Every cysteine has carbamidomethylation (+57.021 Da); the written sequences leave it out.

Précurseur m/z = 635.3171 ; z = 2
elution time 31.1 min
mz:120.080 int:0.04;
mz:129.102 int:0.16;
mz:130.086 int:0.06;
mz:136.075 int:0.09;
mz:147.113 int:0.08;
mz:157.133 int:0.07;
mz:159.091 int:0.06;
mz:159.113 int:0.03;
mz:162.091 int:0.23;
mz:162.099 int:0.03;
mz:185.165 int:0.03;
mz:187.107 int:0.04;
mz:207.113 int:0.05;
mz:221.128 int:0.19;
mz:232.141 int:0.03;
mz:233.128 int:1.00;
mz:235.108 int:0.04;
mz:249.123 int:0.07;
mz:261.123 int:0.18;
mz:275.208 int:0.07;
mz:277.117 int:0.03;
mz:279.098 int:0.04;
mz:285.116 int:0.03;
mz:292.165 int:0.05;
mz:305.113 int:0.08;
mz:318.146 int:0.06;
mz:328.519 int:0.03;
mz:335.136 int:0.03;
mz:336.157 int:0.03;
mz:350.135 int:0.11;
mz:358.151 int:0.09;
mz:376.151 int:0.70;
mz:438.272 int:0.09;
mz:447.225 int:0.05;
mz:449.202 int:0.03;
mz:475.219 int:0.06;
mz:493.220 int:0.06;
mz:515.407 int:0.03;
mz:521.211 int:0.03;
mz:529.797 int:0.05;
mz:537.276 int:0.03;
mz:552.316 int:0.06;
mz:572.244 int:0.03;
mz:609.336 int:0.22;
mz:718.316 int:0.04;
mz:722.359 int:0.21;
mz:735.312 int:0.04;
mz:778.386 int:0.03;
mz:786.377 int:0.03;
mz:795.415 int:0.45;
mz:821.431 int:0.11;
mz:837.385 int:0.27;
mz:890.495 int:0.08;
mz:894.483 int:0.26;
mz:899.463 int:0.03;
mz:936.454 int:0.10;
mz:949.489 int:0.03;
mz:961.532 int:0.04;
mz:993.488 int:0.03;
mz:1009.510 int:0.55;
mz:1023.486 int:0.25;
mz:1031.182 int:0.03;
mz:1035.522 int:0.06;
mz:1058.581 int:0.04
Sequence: [+26.0157]-AYDVWGNYKK
Probability: 85%
Modified residues: an acetaldehyde adduct on the N-terminus
Theoretical neutral mass: 1268.6190 Da
Explained intensity: 62%
Bond coverage: 8 of 9
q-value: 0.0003
Protein match: Uncharacterized protein (Fjoh_0601, A5FMD1)
Position in protein: 825-834
Observed mass: 1268.620 Da
Order not fixed by the main ion series: A1-Y2
Explained peaks:
233.13: a2
376.15: b3
1009.51: y8
795.42: y6
894.48: y7
609.34: y5
261.12: b2
129.10: y1-H2O
438.27: y3
358.15: internal WGN
136.08: immonium Y
147.11: y1
275.21: y2
475.22: b4
130.09: y1-NH3
552.32: y4
159.09: immonium W
292.17: internal YK
447.23: a4
279.10: internal YD
718.32: b6
521.21: internal WGNY
778.39: y6-NH3
335.14: internal GNY

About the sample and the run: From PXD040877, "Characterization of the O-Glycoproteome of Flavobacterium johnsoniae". Source organism: Flavobacterium johnsoniae UW101. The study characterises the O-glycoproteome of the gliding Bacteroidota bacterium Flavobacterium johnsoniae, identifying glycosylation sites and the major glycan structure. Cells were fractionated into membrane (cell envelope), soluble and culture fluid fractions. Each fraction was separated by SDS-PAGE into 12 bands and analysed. Cells fractionated into membrane, soluble and culture fluid; SDS-PAGE, 12 gel bands excised, in-gel trypsin digestion; label-free LC-MS/MS on Orbitrap Fusion Lumos. Conditions of this sample: strain: UW101; extract: SDS-PAGE gel bands, trypsin digest. The protein sample was treated with trypsin for digestion. Mass spectrometer used: Orbitrap Fusion Lumos.